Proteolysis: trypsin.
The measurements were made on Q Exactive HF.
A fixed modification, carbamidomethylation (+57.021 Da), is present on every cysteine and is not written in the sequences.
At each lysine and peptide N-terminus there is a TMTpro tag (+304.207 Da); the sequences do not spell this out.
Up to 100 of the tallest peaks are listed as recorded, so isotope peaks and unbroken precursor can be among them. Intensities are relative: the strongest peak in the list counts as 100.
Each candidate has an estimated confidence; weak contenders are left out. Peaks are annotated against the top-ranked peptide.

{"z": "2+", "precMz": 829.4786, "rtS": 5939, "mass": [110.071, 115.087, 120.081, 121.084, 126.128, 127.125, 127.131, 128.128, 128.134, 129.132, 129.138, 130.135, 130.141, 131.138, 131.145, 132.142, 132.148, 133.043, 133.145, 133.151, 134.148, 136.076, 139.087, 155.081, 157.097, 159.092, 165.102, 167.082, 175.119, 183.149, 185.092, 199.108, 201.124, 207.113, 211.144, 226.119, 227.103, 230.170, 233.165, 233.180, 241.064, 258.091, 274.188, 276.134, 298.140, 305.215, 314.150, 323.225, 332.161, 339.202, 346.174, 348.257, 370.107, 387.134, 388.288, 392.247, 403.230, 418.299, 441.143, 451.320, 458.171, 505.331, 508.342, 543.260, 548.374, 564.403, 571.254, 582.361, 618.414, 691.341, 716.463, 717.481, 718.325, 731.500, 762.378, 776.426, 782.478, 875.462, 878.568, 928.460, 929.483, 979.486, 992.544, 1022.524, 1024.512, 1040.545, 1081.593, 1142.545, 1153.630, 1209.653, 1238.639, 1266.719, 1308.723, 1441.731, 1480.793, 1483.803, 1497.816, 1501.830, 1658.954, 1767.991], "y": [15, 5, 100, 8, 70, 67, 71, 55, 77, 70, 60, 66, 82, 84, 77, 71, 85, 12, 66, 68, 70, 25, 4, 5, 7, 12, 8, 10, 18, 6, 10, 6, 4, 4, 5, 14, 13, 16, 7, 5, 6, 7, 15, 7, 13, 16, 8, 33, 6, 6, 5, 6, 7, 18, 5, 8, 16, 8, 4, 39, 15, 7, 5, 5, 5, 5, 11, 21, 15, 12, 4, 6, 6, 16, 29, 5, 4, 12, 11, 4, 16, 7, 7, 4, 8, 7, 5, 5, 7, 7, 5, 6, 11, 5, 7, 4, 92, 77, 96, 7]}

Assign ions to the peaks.
y1 +R (175.119), y2 +V (274.188), y3 +E (403.230), y8 (1040.545), y9 +L (1153.630), y10 +L (1266.719), b1 +S (392.247), b2 +L (505.331), b3 +L (618.414), b4 +I (731.500), b5 +F (878.568), y5-H2O^2+ (332.161), y6-H2O (762.378), y8-H2O (1022.524), Imm-F (120.081), Imm-Y (136.076), intact tag (305.215), reporter (126.128), reporter (127.125), reporter (127.131), reporter (128.128), reporter (128.134), reporter (129.132), reporter (129.138), reporter (130.135), reporter (130.141), reporter (131.138), reporter (131.145), reporter (132.142), reporter (132.148), reporter (133.145), reporter (133.151), reporter (134.148), Imm-F isotope (121.084)

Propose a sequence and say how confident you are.
SLLIFVYDEVR
Est. probability: 0.99
Other possibilities: none

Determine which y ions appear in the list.
y1, y2, y3, y8, y9 and y10.

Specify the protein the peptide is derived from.
Sodium/potassium-transporting ATPase subunit alpha-1 (Atp1a1, P06685), residues 995 to 1005.

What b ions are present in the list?
b1, b2, b3, b4 and b5.